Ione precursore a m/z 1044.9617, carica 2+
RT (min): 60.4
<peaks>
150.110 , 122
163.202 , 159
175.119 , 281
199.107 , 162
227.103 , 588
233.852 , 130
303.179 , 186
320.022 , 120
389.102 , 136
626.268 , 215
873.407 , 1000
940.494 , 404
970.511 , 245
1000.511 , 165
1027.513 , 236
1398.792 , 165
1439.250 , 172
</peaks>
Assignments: y(1) +R 175.119, y(2) +Q 303.179, y(7) 873.407, b(2) +PE 227.103, a(2) 199.107
Sequence: PEFNPDGSEKDPQSEEQR - low, 60%
Observed mass: 2087.909 Da

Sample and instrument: This sample is of Chlamydomonas reinhardtii origin. The sample: strain: M32; genotype: wild type; material: isolated cilia. Proteolytic enzyme: trypsin. MS instrument: Q Exactive HF | fragmentation: HCD.